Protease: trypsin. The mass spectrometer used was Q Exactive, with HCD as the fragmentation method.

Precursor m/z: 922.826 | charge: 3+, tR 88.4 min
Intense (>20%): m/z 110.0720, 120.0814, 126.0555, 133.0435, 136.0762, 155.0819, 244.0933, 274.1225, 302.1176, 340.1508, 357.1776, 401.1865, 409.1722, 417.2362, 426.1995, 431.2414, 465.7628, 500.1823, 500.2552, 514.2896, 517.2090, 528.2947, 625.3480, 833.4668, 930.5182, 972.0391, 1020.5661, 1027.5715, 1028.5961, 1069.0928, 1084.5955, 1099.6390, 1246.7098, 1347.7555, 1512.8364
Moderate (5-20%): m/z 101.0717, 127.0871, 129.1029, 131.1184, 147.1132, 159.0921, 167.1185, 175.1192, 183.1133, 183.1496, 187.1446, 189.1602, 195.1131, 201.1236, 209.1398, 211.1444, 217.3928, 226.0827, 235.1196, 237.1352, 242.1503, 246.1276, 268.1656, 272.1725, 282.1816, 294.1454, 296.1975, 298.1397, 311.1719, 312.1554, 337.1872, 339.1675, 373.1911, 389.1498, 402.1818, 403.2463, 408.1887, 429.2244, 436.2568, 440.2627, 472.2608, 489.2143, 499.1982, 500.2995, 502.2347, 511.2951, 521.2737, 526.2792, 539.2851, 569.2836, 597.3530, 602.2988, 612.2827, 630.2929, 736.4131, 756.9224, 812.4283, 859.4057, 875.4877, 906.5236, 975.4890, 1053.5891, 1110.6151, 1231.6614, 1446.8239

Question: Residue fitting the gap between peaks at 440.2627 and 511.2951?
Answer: The spacing comes out at 71.0324. That corresponds to alanine (A), residue mass 71.0371.

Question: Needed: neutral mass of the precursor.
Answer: That works out to 2765.456 Da: (m/z − 1.00728) × 3.

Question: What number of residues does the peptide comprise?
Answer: Its length is 26 residues.

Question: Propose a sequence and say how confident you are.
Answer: QDLC(+57.02)LPPPPHVPLAFGPPPPQAPAPR (confidence 99%)

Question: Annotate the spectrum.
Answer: a1 = 101.07; Imm-H = 110.07; Imm-F = 120.08; internal GP-CO = 127.09; Imm-C(cam) = 133.04; internal GP = 155.08; internal PP-CO = 167.12; y1 = 175.12; internal LP-CO = 183.15; internal PP = 195.11; internal HV-CO = 209.14; internal LP = 211.14; b2-H2O = 226.08; internal PH = 235.12; internal HV = 237.14; b2 = 244.09; internal LC(+57.02)-CO = 246.13; y2 = 272.17; internal LC(+57.02) = 274.12; internal PLA = 282.18; internal APAP = 337.19; b3-H2O = 339.17; b3-NH3 = 340.15; b3 = 357.18; internal AFGP = 373.19; internal DLC(+57.02) = 389.15; y8^2 = 417.24; internal PPPH = 429.22; internal PPHV = 431.24; y4 = 440.26; y9^2 = 465.76; a4 = 489.21; b4-H2O = 499.20; b4-NH3 = 500.18; internal DLC(+57.02)L = 502.23; y5 = 511.30; y10^2 = 514.29; b4 = 517.21; internal PPPPH = 526.28; internal PPPHV = 528.29; b10-H2O^2 = 569.28; a5 = 602.30; b5-H2O = 612.28; internal PPPPHV = 625.35; b5 = 630.29; y7 = 736.41; y15^2 = 756.92; y8 = 833.47; y9 = 930.52; y19^2 = 972.04; y20^2 = 1020.57; y10 = 1027.57; y21^2 = 1069.09; y11 = 1084.60; y12 = 1231.66; y15 = 1512.84